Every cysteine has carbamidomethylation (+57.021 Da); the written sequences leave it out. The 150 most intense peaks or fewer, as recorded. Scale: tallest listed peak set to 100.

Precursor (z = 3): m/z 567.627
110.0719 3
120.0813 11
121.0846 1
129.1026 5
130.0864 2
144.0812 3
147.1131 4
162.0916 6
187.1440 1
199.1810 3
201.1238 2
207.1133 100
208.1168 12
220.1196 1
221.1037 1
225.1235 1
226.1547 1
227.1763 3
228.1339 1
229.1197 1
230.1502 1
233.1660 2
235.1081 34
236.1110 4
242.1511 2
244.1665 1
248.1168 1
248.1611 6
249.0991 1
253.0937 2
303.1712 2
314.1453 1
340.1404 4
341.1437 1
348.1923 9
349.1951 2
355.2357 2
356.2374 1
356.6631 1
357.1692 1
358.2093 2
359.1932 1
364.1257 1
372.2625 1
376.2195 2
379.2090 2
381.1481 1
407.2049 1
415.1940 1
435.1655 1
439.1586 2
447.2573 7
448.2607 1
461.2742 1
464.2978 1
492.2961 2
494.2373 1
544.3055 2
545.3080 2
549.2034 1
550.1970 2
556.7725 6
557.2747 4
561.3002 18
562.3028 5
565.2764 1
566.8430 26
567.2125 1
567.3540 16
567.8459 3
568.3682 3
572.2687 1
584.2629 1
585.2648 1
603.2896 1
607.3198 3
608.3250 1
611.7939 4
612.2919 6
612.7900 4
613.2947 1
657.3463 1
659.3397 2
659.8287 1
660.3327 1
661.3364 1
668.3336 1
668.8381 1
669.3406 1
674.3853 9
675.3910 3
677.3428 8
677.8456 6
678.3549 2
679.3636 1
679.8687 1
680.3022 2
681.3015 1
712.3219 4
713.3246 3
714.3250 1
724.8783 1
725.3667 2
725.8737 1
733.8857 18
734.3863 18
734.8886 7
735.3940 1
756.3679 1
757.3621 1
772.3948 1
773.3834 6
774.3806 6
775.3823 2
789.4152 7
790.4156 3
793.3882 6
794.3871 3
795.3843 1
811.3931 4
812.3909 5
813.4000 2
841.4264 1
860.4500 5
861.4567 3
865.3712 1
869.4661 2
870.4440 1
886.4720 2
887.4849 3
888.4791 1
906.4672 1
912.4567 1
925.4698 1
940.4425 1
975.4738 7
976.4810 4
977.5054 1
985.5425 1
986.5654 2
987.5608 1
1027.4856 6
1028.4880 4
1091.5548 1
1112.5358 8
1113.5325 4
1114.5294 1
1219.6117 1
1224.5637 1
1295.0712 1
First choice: SFLLQHDADINAQTK
Reliability: confident
Elemental formula: C74H117N21O25
From protein: Ankyrin repeat domain-containing protein 49 (ANKRD49, Q8WVL7)
Position in protein: 158-172
Measured neutral mass: 1699.859 Da
Ions assigned: 110.0719 immonium H, 120.0813 immonium F, 121.0846 immonium F M+1, 129.1026 y1-H2O, 130.0864 y1-NH3, 147.1131 y1, 199.1810 int LL-CO, 201.1238 int DI-CO, 207.1133 a2, 208.1168 a2 M+1, 227.1763 int LL, 228.1339 int IN, 229.1197 int DI, 230.1502 y2-H2O, 235.1081 b2, 236.1110 b2 M+1, 242.1511 int LQ, 248.1611 y2, 253.0937 int HD, 314.1453 int NAQ, 348.1923 b3, 349.1951 b3 M+1, 355.2357 int LLQ, 356.2374 int LLQ M+1, 358.2093 y3-H2O, 359.1932 y3-NH3, 376.2195 y3, 379.2090 int LQH, 415.1940 int NAQT, 439.1586 int HDAD, 447.2573 y4, 448.2607 y4 M+1, 461.2742 b4, 492.2961 int LLQH, 494.2373 int LQHD, 556.7725 y10 2+, 557.2747 y10 2+ M+1, 561.3002 y5, 562.3028 y5 M+1, 611.7939 y11-H2O 2+, 612.2919 y11-NH3 2+, 612.7900 y11-NH3 2+ M+1, 613.2947 y11-NH3 2+ M+2, 668.3336 y12-H2O 2+, 668.8381 y12-H2O 2+ M+1, 669.3406 y12-H2O 2+ M+2, 674.3853 y6, 675.3910 y6 M+1, 677.3428 y12 2+, 677.8456 y12 2+ M+1, 724.8783 y13-H2O 2+, 725.3667 y13-NH3 2+, 725.8737 y13-NH3 2+ M+1, 733.8857 y13 2+, 734.3863 y13 2+ M+1, 734.8886 y13 2+ M+2, 735.3940 y13 2+ M+3, 789.4152 y7, 790.4156 y7 M+1, 841.4264 b7, 860.4500 y8, 861.4567 y8 M+1, 912.4567 b8, 975.4738 y9, 976.4810 y9 M+1, 1027.4856 b9, 1028.4880 b9 M+1, 1112.5358 y10, 1113.5325 y10 M+1, 1114.5294 y10 M+2

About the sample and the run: Species: Homo sapiens. These are HCD spectra.